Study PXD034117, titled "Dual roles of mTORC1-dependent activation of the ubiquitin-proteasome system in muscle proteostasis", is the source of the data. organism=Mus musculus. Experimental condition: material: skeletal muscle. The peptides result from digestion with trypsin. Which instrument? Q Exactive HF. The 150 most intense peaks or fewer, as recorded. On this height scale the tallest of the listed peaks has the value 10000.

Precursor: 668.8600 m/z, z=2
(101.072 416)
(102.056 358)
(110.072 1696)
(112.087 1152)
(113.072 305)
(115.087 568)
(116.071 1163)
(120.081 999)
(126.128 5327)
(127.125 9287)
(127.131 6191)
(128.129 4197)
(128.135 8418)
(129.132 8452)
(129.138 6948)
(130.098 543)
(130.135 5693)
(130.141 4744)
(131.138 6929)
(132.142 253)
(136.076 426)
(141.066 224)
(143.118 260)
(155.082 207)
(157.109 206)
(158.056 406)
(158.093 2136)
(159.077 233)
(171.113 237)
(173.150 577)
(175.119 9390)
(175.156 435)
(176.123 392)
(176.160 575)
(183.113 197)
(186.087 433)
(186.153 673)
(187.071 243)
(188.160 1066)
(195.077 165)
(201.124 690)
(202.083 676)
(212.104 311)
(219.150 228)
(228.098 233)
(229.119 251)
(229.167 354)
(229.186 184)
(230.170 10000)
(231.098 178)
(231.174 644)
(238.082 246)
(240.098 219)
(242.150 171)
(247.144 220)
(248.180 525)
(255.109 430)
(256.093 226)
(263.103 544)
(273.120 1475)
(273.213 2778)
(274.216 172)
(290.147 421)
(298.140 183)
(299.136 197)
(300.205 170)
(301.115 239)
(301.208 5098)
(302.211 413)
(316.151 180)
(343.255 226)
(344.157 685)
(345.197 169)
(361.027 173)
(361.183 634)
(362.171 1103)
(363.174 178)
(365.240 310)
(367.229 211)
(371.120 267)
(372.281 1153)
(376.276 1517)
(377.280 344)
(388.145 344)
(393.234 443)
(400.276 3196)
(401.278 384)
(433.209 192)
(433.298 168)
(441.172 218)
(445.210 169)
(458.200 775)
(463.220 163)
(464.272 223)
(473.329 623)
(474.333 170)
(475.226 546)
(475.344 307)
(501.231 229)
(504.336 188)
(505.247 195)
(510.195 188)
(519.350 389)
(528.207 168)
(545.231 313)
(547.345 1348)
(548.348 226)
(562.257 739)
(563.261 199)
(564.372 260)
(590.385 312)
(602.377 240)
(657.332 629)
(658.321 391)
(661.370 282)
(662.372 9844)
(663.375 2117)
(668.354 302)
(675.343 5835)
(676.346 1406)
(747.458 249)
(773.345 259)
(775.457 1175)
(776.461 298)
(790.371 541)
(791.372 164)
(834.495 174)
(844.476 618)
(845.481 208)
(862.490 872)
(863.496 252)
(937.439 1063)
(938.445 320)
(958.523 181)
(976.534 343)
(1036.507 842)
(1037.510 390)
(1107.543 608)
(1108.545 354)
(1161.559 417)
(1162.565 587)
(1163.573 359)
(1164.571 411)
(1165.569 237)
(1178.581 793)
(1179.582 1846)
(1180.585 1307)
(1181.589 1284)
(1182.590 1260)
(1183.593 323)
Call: (tmt)-AVFDISNADR, probability 99%
Modified residues: a TMT 6/10/11-plex tag on the N-terminus; Molecular formula: C55[13C]4H94N15[15N]O19; Explained intensity: 82%; Backbone bonds with an ion: 9 of 9; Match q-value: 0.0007; Protein match: Creatine kinase M-type (Ckm, P07310); Observed mass: 1335.705 Da; Residues whose order the peaks leave open: none
Peaks accounted for: imm R-NH3 112.087; imm F 120.081; tag reporter 126.128; tag reporter 127.125; tag reporter 127.131; tag reporter 128.129; tag reporter 128.135; tag reporter 129.132; tag reporter 129.138; tag reporter 130.135; tag reporter 130.141; tag reporter 131.138; tag reporter isotope 132.142; y1-H2O 157.109; y1-NH3 158.093; internal-AD-CO 159.077; y1 175.119; y1 isotope 176.123; internal-IS-H2O 183.113; internal-NA 186.087; internal-AD 187.071; internal-IS 201.124; internal-SN 202.083; internal-VF-CO 219.150; internal-DI 229.119; intact tag 230.170; intact tag isotope 231.174; internal-VF 247.144; internal-FD 263.103; y2-NH3 273.120; a1 273.213; a1 isotope 274.216; y2 290.147; internal-DIS-H2O 298.140; internal-NAD 301.115; b1 301.208; b1 isotope 302.211; internal-DIS 316.151; y3-NH3 344.157; y3 361.183; internal-VFD 362.171; internal-VFD isotope 363.174; a2 372.281; internal-SNAD 388.145; b2 400.276; b2 isotope 401.278; y4-NH3 458.200; internal-FDIS 463.220; y4 475.226; a3 519.350; y5-NH3 545.231; b3 547.345; b3 isotope 548.348; y5 562.257; y5 isotope 563.261; y6-H2O 657.332; y6-NH3 658.321; b4 662.372; b4 isotope 663.375; y6 675.343; y6 isotope 676.346; a5 747.458; y7-NH3 773.345; b5 775.457; b5 isotope 776.461; y7 790.371; y7 isotope 791.372; a6 834.495; b6-H2O 844.476; b6-H2O isotope 845.481; b6 862.490; b6 isotope 863.496; y8 937.439; y8 isotope 938.445; b7-H2O 958.523; b7 976.534; y9 1036.507; y9 isotope 1037.510